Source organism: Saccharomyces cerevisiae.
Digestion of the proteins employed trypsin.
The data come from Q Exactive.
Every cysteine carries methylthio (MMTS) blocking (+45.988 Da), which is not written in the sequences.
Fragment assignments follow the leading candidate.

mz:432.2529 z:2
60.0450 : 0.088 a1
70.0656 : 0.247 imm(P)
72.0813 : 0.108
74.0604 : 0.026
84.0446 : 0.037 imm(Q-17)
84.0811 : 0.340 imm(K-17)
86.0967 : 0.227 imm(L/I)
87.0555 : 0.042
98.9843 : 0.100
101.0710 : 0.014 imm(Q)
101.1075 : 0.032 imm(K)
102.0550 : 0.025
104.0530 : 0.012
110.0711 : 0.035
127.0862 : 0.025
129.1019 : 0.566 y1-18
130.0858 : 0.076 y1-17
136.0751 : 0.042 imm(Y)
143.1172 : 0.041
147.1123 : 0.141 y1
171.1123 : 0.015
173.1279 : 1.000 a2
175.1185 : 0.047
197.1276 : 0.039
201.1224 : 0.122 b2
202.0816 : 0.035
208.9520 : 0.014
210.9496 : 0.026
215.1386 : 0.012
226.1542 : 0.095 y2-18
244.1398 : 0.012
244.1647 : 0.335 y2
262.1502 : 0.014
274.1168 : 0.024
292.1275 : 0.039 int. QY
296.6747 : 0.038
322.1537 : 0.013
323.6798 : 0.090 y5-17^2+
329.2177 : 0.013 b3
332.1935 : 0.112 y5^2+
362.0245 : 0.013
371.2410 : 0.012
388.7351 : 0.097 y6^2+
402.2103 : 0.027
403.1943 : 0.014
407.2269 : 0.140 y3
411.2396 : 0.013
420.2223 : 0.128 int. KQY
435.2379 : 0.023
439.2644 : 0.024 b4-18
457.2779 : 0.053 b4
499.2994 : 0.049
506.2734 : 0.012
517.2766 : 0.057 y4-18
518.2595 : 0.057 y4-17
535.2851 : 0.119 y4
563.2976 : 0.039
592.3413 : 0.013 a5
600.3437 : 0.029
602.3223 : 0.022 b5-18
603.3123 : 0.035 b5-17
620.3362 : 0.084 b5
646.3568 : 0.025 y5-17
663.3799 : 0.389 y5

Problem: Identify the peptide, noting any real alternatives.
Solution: SLKQYPK
Assignment confidence: 99%

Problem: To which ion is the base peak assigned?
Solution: That peak, m/z 173.1279, is a2: the first 2 residues (SL), charge 1+, minus CO.

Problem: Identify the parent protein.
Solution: Plasma membrane ATPase 1 (PMA1, P05030), residues 429 to 435.